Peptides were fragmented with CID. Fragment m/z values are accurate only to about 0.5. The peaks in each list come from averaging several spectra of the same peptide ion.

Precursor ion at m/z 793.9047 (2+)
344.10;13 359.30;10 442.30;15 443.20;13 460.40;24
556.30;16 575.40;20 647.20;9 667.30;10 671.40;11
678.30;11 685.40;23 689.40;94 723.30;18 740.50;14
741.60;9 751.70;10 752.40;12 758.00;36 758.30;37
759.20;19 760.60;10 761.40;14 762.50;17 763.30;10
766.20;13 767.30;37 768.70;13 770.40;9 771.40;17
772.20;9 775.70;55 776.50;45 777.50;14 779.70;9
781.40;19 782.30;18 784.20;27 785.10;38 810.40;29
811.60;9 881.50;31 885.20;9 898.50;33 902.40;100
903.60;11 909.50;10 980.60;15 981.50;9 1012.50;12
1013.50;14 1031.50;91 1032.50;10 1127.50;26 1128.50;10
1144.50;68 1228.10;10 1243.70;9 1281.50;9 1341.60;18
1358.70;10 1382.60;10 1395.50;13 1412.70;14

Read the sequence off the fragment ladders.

With m/z 793.9047 and charge 2+, the precursor has a neutral mass of 1585.795 Da.

y fragments, read from the C-terminus, starting with one water and one proton (19.018):
y 359.30: +340.28 = a gap of unknown composition
y 460.40: +101.10 = T
y 575.40: +115.00 = D
y 689.40: +114.00 = N
y 902.40: +213.00 = a gap consistent with G + R, or N + V
y 1031.50: +129.10 = E
y 1144.50: +113.00 = L/I
y 1243.70: +99.20 = V
y 1358.70: +115.00 = D
From the final y ion to the whole peptide (MH+): 228.10 = a gap consistent with D + L/I, or E + V, or M + P, or N + N

From the N-terminus, the b series, with one proton (1.007) as its origin:
b 344.10: +343.09 = a gap of unknown composition
b 556.30: +212.20 = a gap consistent with D + P, or L/I + V
b 685.40: +129.10 = E
b 898.50: +213.10 = a gap consistent with G + R, or N + V
b 1012.50: +114.00 = N
b 1127.50: +115.00 = D
b 1341.60: +214.10 = a gap consistent with D + V, or L/I + T
b 1412.70: +71.10 = A
From the final b ion to the whole peptide (MH+ minus water): 156.09 = R

Across the two ladders, b 1341.60 to the complement of y 359.30: 113.09 = L/I

That gives <gap 228.10>DVLE<gap 213.10>NDTLAR; these steps do not settle the rest. Read L as L or I.

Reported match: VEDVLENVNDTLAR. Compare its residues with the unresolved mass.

228.10 = VE (calculated 228.111)
213.10 = NV (calculated 213.111)
Total: 1585.795 Da calculated, 1585.795 Da from the precursor.

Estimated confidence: 0.99
Assignments: 344.10 [b3], 359.30 [y3], 442.30 [y4-H2O], 460.40 [y4], 556.30 [b5], 575.40 [y5], 667.30 [b6-H2O], 685.40 [b6], 689.40 [y6], 770.40 [y7-H2O], 771.40 [y7-NH3 or a7], 781.40 [b7-H2O], 785.10 [prec-H2O^2], 881.50 [b8-NH3], 898.50 [b8], 902.40 [y8], 903.60 [y8 isotope], 1012.50 [b9], 1013.50 [y9-H2O], 1031.50 [y9], 1032.50 [y9 isotope], 1127.50 [b10], 1128.50 [b10 isotope], 1144.50 [y10], 1243.70 [y11], 1341.60 [b12], 1358.70 [y12], 1412.70 [b13]